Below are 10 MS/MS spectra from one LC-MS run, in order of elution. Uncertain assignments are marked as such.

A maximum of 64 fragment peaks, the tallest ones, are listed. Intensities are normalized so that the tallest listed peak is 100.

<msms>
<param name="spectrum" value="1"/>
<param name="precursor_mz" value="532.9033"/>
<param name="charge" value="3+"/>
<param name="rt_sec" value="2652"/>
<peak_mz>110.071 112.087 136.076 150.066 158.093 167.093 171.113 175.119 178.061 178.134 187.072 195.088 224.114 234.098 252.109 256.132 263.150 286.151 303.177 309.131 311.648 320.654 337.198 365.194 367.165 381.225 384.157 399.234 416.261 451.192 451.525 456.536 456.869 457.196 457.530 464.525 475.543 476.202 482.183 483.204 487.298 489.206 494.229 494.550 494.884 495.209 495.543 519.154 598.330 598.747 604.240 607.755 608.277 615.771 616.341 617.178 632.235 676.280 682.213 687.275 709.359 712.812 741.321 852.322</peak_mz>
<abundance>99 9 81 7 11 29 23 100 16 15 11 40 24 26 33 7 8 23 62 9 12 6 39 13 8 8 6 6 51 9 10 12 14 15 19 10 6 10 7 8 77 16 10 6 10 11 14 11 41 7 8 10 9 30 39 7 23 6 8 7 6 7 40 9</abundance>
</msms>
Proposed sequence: IGGHGGEYGEEALQR plus an aluminium ion in place of three protons (+23.958 Da), site not determined (90%)
Precursor neutral mass: 1595.688 Da
Peak assignments:
imm. H	110.07
imm. R-NH3	112.09
imm. Y	136.08
y1-NH3	158.09
int GH-CO	167.09
b2	171.11
y1	175.12
int GE	187.07
int GH	195.09
int GGH	252.11
y2-NH3	286.15
y2	303.18
int GGHG	309.13
a4	337.20
b4	365.19
y3-NH3	399.23
y3	416.26
y12³⁺	457.20
y12³⁺ 13C	457.53
y13³⁺	476.20
b10-H2O²⁺	482.18
y4	487.30
y14³⁺	495.21
y14³⁺ 13C	495.54
y5-H2O	598.33
a7	604.24
y11-H2O²⁺	607.76
y5	616.34
b7	632.24
y12-H2O²⁺	676.28
b9	852.32

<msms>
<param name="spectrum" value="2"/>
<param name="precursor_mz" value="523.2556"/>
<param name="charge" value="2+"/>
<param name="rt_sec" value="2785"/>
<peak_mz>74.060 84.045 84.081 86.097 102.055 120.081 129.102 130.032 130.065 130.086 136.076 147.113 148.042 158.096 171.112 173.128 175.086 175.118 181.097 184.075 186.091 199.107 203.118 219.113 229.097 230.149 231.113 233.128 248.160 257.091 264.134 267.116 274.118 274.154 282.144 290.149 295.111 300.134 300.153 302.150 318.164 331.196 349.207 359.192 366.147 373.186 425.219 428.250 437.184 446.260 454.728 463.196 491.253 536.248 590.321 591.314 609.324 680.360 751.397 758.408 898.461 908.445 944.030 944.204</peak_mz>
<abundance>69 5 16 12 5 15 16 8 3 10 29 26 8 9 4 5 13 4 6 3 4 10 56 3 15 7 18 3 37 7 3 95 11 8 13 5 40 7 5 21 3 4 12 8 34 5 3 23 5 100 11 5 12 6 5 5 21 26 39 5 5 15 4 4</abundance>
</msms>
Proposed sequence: unassigned
Precursor neutral mass: 1044.497 Da

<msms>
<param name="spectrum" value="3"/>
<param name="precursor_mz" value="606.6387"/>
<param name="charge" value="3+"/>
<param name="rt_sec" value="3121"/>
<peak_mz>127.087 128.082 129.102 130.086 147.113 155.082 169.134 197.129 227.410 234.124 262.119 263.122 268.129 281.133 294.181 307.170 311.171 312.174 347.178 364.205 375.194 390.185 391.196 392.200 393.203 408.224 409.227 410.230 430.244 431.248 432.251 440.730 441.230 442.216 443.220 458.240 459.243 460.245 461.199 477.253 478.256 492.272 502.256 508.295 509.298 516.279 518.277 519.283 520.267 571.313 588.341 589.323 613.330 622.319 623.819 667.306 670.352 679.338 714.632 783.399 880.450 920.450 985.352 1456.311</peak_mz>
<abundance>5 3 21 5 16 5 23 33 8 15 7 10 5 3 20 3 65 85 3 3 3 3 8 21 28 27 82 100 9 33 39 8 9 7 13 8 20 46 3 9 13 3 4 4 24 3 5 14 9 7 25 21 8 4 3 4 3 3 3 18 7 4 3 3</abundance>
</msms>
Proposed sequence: TGPP(ox)GPSGITGPP(ox)GPP(ox)GAAGK (35%)
Precursor neutral mass: 1816.894 Da
Peak assignments:
y1-H2O	129.10
y1-NH3	130.09
y1	147.11
y7²⁺	307.17
y9²⁺	392.20
y10²⁺	440.73
y10²⁺ 13C	441.23
y6	516.28
y7	613.33
b8	667.31
y8	670.35
y9	783.40
y10	880.45
b11-H2O	920.45

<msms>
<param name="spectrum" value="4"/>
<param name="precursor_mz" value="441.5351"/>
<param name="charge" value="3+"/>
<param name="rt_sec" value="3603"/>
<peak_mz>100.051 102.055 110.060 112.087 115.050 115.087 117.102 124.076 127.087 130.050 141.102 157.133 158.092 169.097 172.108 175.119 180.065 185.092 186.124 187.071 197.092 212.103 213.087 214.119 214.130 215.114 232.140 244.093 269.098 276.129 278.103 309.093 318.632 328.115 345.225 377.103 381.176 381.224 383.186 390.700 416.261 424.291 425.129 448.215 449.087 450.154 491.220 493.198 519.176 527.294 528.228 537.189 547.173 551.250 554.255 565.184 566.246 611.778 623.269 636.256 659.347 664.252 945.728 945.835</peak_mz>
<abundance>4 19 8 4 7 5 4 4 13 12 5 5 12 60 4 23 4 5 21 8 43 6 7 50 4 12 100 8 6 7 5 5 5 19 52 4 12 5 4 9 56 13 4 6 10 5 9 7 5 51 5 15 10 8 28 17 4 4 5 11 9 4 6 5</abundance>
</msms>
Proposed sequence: VNPDDVGGEALGR + an aluminium ion in place of three protons (+23.958 Da) (site open) (90%)
Precursor neutral mass: 1321.583 Da
Peak assignments:
imm. E	102.06
imm. R-NH3	112.09
int GG	115.05
y1-NH3	158.09
y1	175.12
a2	186.12
int GE	187.07
b2-NH3	197.09
int NP	212.10
b2	214.12
y2-H2O	214.13
y2-NH3	215.11
y2	232.14
int GGE	244.09
y3	345.23
y4	416.26
b4	450.15
y5-H2O	527.29
a5	537.19
b5-H2O	547.17
b5	565.18
a6	636.26
y7	659.35
b6	664.25

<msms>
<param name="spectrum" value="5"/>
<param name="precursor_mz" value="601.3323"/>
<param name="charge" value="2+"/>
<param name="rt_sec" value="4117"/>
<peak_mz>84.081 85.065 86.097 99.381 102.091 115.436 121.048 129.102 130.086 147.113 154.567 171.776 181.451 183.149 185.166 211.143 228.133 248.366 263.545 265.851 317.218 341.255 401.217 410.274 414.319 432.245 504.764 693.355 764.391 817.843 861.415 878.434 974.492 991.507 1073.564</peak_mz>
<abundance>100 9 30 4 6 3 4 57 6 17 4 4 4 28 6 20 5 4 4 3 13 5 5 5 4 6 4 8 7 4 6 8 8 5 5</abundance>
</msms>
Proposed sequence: KVIN(-nh3)AFNDGLK (70%)
Precursor neutral mass: 1200.650 Da
Peak assignments:
imm. K-NH3	84.08
imm. L/I	86.10
y1-H2O	129.10
y1-NH3	130.09
y1	147.11
b2-NH3	211.14
y3	317.22
b3	341.26
y4	432.25
y6	693.36
y7	764.39
y8	861.42
y9	974.49
y10	1073.56

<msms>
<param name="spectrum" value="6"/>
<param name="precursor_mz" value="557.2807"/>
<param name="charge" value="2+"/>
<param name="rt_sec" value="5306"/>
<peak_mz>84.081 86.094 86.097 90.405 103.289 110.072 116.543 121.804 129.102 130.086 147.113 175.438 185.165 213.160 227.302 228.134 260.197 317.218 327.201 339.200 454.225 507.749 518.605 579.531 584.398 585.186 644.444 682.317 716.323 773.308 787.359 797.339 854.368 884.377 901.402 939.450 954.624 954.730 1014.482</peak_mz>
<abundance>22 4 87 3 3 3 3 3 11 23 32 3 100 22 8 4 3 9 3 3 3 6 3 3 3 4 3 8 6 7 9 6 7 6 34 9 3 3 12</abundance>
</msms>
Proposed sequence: VINAFDDGLK, carrying a sodium ion in place of a proton (+21.982 Da) at an undetermined site (90%)
Precursor neutral mass: 1112.547 Da
Peak assignments:
imm. K-NH3	84.08
imm. L/I	86.10
y1-H2O	129.10
y1-NH3	130.09
y1	147.11
a2	185.17
b2	213.16
int IN	228.13
y2	260.20
y3	317.22
b3	327.20
y4	454.23
y9²⁺	507.75
y6	716.32
y7	787.36
b7	797.34
b8	854.37
y8-NH3	884.38
y8	901.40
y9	1014.48

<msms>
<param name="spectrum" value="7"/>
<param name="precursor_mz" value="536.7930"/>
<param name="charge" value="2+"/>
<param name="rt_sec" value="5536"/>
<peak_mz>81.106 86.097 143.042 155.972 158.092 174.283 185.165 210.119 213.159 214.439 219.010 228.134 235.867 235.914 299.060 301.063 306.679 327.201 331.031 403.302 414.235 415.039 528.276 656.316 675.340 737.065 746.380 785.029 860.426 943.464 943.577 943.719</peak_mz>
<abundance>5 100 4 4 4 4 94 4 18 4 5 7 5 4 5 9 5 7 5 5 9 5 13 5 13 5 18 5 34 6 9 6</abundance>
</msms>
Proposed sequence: VINAFND(-h2o)GLK (85%)
Chemical formula: C49H77N13O14
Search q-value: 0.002
Precursor neutral mass: 1071.571 Da
Peak assignments:
imm. L/I	86.10
a2	185.17
b2	213.16
int IN	228.13
b3	327.20
y4	414.24
y5	528.28
y6	675.34
y7	746.38
y8	860.43

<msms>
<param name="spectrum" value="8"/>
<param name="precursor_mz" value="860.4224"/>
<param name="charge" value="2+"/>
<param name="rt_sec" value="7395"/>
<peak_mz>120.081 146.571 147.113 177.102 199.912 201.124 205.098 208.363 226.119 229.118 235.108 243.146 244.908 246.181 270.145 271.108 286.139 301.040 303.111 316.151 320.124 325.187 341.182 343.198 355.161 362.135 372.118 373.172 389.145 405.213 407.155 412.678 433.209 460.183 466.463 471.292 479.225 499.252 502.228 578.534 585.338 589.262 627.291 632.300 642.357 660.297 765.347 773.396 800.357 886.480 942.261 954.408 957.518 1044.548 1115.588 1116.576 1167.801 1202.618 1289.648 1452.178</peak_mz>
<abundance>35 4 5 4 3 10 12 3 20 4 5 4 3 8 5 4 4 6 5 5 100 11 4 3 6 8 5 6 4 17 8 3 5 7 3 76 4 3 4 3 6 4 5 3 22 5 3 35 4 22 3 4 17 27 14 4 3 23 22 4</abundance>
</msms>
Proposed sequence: FGDLSSAS(-h2o)AIM(ox)GNPQVK (40%) or FGDLSS(-h2o)ASAIM(ox)GNPQVK (25%) or FGDLS(-h2o)SASAIM(ox)GNPQVK (20%)
The peaks do not settle the modification site.
Source protein: Hemoglobin subunit beta-2 (P11517)
Precursor neutral mass: 1718.830 Da
Peak assignments, assuming the first:
imm. F	120.08
y1	147.11
a2	177.10
int LS	201.12
b2	205.10
int PQ	226.12
int DL	229.12
y2	246.18
int GDL	286.14
int DLS	316.15
b3	320.12
int PQV	325.19
int GDLS	373.17
a4	405.21
b4	433.21
y4	471.29
b5-H2O	502.23
y5	585.34
b6-H2O	589.26
y6	642.36
b7-H2O	660.30
b9-H2O	800.36

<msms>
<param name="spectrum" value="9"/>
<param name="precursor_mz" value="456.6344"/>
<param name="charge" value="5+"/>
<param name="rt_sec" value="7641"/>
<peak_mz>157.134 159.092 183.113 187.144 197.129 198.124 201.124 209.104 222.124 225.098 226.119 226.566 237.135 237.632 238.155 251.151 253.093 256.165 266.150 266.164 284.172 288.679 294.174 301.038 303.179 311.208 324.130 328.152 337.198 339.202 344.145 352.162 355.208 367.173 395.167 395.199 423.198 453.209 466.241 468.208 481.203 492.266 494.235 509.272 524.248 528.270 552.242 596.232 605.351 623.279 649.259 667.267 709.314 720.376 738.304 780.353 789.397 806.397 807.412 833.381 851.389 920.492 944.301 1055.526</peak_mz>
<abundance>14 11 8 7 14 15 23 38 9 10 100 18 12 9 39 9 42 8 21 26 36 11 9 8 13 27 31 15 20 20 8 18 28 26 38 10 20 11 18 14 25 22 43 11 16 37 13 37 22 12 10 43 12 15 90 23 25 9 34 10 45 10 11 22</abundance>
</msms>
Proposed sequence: unidentified
Precursor neutral mass: 2278.136 Da

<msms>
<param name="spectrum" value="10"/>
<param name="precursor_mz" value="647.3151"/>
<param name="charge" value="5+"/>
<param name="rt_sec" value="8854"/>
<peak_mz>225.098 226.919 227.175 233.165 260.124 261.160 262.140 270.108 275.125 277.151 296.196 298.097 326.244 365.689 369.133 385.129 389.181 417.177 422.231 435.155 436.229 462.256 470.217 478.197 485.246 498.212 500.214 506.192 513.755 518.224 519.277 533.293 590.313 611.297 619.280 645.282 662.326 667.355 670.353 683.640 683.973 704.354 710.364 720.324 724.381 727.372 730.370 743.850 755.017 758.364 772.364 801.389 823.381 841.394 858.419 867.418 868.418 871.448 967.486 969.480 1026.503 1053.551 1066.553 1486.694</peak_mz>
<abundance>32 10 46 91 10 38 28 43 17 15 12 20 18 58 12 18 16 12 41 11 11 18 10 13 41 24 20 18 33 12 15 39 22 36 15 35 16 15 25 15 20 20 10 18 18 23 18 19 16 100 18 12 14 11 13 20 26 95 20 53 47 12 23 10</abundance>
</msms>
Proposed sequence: FLSHC(cam)LLVTLAC(cam)HHPGDFTPAMH(cam)ASLDK (30%) or FLSHC(cam)LLVTLAC(cam)HHPGDFTPAM(cam)HASLDK (20%) or FLSHC(cam)LLVTLAC(cam)HH(cam)PGDFTPAMHASLDK (10%) or FLSHC(cam)LLVTLAC(cam)H(cam)HPGDFTPAMHASLDK (10%)
The peaks do not settle the modification site.
Precursor neutral mass: 3231.539 Da
Peak assignments, assuming the first:
int SH	225.10
int LL	227.18
a2	233.17
b2	261.16
y2	262.14
int PGD	270.11
int HH	275.13
int HC(cam)	298.10
int LLV	326.24
int AC(cam)H	369.13
int SHC(cam)	385.13
int PGDF	417.18
int C(cam)HH	435.16
b7²⁺	436.23
y4	462.26
b4	485.25
int LSHC(cam)	498.21
int AC(cam)HH	506.19
y9²⁺	513.76
int PGDFT	518.22
y5	533.29
b5	645.28
y18³⁺	683.64
y18³⁺ 13C	683.97
y6	727.37
a6	730.37
y20³⁺	755.02
b6	758.36
y14²⁺	772.36
y7-NH3	841.39
y7	858.42
b7	871.45
y9	1026.50
b9-H2O	1053.55
y26²⁺	1486.69

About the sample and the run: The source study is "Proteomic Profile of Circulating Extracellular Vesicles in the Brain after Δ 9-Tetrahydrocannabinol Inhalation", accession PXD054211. The sample was prepared from Rattus norvegicus. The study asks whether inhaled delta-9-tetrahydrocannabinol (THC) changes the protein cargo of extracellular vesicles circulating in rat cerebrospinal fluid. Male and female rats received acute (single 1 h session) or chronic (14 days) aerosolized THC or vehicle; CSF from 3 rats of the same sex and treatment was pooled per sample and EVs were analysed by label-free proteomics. Recorded for this sample: strain: Wistar; material: cerebrospinal fluid extracellular vesicles; extract: size-exclusion EV isolation, RIPA lysis, tryptic digest. Proteolytic enzyme: trypsin. Tandem mass spectra were obtained on Q Exactive HF-X.